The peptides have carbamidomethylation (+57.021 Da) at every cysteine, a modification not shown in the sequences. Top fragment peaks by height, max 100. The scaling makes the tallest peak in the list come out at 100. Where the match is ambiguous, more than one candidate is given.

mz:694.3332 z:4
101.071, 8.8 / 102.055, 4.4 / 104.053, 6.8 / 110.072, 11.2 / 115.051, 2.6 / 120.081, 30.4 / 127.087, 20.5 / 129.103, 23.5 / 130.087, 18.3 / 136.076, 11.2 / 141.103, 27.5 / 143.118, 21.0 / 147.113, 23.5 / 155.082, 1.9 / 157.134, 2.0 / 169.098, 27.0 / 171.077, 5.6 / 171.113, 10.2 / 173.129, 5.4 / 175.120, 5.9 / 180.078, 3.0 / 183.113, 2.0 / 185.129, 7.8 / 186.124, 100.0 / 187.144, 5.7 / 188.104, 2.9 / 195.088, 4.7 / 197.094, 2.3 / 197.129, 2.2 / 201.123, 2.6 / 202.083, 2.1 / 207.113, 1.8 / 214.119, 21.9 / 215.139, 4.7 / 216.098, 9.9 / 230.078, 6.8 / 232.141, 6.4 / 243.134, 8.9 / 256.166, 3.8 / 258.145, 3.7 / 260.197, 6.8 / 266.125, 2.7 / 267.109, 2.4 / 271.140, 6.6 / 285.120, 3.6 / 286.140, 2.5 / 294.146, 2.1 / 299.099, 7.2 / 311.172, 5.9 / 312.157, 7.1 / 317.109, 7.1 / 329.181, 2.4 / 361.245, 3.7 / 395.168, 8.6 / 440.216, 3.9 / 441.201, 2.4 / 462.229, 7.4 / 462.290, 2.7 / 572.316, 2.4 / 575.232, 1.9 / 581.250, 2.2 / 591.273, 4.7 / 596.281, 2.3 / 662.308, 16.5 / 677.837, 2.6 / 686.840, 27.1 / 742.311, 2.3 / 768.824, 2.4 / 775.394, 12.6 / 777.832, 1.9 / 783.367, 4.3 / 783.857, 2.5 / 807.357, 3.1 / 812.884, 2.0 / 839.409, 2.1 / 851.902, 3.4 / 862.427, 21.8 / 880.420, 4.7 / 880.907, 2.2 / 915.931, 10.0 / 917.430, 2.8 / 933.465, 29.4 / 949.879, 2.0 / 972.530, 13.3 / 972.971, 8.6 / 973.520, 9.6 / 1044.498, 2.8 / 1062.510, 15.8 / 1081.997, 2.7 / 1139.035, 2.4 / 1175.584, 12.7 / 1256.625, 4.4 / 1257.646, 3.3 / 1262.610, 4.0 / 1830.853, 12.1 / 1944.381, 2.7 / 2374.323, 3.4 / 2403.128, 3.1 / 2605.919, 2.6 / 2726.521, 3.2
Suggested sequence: NVGLDNSMIAGHGHDDRVCTYTTLK (probable)
Molecular formula: C115H184N36O40S2
Calculated monoisotopic mass: 2773.2912 Da
Error: +4.5 ppm
Explained intensity: 36%
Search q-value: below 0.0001
Protein: M18 family aminopeptidase (HMPREF9195_00291, A0AA87NTB6)
Position in protein: 264-288
Order taken from the database: N1-V2, L4-I9, G13-D15, D16-Y21
Fragment matches: 147.113 [y1] | 260.197 [y2] | 361.245 [y3] | 462.290 [y4] | 1256.625 [y10] | 783.367 [y13++] | 851.902 [y14++] | 880.420 [y15++] | 1830.853 [y16] | 915.931 [y16++] | 214.119 [b2] | 271.140 [b3] | 129.103 [y1-H2O] | 130.087 [y1-NH3] | 197.094 [b2-NH3] | 596.281 [b12-H2O++] | 186.124 [a2] | 266.125 [internal AGH] | 286.140 [internal GLD] | 299.099 [internal DNS-H2O] | 317.109 [internal DNS] | 104.053 [Imm-M] | 110.072 [Imm-H] | 136.076 [Imm-Y]

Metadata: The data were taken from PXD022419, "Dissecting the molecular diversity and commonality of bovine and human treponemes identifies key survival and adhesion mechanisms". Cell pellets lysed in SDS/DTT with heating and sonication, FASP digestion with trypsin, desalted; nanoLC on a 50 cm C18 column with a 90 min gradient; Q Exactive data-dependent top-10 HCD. Sample conditions: material: cell pellet. Digestion protease: trypsin. The instrument used was Q Exactive.